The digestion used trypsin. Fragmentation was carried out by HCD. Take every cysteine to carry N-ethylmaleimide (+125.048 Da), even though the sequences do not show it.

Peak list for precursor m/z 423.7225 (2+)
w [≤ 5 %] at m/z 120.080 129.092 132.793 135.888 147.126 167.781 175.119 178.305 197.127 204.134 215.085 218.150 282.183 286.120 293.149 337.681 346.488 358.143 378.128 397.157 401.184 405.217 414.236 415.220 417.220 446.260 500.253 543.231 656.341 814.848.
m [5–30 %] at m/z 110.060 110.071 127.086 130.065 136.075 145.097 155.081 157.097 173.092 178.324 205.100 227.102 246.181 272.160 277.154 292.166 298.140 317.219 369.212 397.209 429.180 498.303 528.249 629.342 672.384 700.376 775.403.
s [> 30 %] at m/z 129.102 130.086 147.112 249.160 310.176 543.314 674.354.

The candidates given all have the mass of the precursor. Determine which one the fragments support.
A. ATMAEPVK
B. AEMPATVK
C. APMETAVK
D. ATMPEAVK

Choose D, ATMPEAVK. Counting the matched b and y ions gives 8 for A, 4 for B, 5 for C and 11 for D.

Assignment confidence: very high
Annotation:
y(1): 147.112
y(2): 246.181
y(3): 317.219
y(4): 446.260
y(5): 543.314
y(5)(2+): 272.160
y(6): 674.354
y(6)(2+): 337.681
y(7): 775.403
b(2): 173.092
b(4): 401.184
y(1)-H2O: 129.102
y(1)-NH3: 130.086
y(6)-H2O: 656.341
b(2)-H2O: 155.081
b(3)-H2O: 286.120
a(2): 145.097
PE internal: 227.102
PEA internal: 298.140
MPE internal: 358.143
PEAV internal: 397.209
MPEA internal: 429.180